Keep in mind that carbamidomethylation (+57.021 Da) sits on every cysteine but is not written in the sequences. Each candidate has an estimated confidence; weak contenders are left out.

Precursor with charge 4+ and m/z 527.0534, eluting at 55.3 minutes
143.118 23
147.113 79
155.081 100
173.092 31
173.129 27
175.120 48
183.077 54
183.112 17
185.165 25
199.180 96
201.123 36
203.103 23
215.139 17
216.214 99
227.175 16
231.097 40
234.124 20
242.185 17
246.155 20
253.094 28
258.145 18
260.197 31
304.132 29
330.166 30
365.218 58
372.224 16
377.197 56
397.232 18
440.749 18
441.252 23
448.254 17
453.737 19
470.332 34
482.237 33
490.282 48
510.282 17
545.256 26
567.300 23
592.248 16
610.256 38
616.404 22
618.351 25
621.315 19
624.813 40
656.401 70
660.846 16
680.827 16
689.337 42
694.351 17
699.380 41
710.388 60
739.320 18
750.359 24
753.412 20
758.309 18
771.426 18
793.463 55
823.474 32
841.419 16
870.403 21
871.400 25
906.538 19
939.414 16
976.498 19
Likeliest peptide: LIKEGETVTEVIHGEPIIK
Match confidence: 0.99
Chemical formula: C95H161N23O30 | Calculated mass: 2104.1780 Da | Error: +3.1 ppm | Share of listed intensity explained: 26% | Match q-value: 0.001 | Residues the ladder does not order: K3-T7, T9-V11, G14-E15, P16-I17
What each peak is: y1 = 147.113, a2 = 199.180, b2 = 227.175, y2-H2O = 242.185, y2 = 260.197, int ETV = 330.166, y7(2+) = 397.232, y4 = 470.332, y11(2+) = 618.351, y6 = 656.401, b7-H2O = 753.412, b7 = 771.426, y7 = 793.463, y8 = 906.538

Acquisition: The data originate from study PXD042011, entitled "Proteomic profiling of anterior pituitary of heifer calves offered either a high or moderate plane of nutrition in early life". The sample is from Bos taurus. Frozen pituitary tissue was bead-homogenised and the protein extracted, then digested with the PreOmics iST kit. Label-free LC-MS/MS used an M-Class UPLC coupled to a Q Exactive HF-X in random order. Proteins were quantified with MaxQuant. Digestion of the proteins employed trypsin. For these spectra the fragmentation method was HCD.